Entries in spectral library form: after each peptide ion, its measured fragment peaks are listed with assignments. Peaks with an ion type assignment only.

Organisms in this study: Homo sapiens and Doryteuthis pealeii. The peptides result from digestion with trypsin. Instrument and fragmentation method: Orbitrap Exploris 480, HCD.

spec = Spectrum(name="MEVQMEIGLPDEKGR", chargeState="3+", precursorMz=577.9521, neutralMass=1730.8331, mzs=np.array([701.356,261.090,871.463,175.118,233.095,351.181,489.275,228.134,984.545,1244.627,1113.590,158.092,604.303,213.086,488.214,436.234,185.091,678.337,360.234,389.149,360.159,431.195,736.378,748.297,677.837,186.123,492.778]), intensities=np.array([999,684,496,490,387,299,242,234,207,147,143,135,122,109,106,102,94,93,93,86,84,84,83,82,76,65,63]), ion=["y6","b2","y8","y1","a2","y6++","y4","int. VQ","y9","y11","y10","y1-NH3","y5","int. PD","b4","y8++","int. PD-CO","y12-NH3++","y3","int. QME","b3","int. MEIG","y13++","b6","y12-H2O++","int. KG","y9++"])
Confidence: 98%

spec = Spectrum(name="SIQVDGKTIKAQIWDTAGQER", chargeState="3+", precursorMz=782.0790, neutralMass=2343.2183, mzs=np.array([173.128,962.430,776.347,175.119,1075.513,661.325,329.181,201.123,1008.528,1274.609,958.993,1402.704,1203.573,901.484,200.139,489.240,1064.041,1072.559,560.279,242.150,842.457,228.134,635.359,701.855,200.103,1063.553,312.154,183.113,186.123,343.161,301.150,924.518]), intensities=np.array([999,853,430,399,380,375,359,314,290,278,271,184,181,168,166,146,144,141,124,124,105,102,93,91,89,85,83,82,75,67,67,60]), ion=["a2","y8","y7","y1","y9","y6","b3","b2","y18++","y11","y17++","y12","y10","y16++","int. KA","y4","y19-NH3++","y19++","y5","int. IQ","b15++","int. QV","b12++","y12++","int. AQ","y19-H2O++","b3-NH3","b2-H2O","int. GK","int. QVD","int. DGK","b9-H2O"])
Confidence: 99%